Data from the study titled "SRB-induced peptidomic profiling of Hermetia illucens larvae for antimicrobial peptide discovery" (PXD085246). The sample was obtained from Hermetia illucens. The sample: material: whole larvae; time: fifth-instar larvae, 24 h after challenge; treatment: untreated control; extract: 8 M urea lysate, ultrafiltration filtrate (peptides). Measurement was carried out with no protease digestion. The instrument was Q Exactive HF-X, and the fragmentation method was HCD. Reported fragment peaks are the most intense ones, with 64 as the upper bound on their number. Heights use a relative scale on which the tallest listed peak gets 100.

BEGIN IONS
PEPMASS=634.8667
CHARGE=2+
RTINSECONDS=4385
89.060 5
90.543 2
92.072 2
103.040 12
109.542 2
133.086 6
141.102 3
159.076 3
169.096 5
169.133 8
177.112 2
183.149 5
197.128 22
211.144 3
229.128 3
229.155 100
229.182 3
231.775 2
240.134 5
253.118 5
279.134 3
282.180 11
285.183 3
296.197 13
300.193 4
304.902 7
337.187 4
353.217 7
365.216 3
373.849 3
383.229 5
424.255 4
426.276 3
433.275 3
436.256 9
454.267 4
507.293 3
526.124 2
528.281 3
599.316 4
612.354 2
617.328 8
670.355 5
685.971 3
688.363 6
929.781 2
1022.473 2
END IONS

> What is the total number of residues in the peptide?
It has 13 residues.

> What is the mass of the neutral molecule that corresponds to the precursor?
First m/z − 1.00728, then × 2: 1267.719 Da.

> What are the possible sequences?
APLAYTAPLAAPL - secure, 98%

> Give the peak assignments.
  141.10 a2
  169.10 b2
  211.14 y2-H2O
  229.16 y2
  240.13 int(AAP)
  282.18 b3
  300.19 y3
  353.22 b4
  383.23 int(TAPL)
  599.32 b6-H2O
  617.33 b6
  670.36 b7-H2O
  688.36 b7

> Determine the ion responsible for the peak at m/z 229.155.
m/z 229.155: y2, the last 2 residues (PL), charge 1+.

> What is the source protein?
Cuticle protein 16.5 (HERILL_LOCUS5703, A0A7R8YRB6), residues 24 to 36.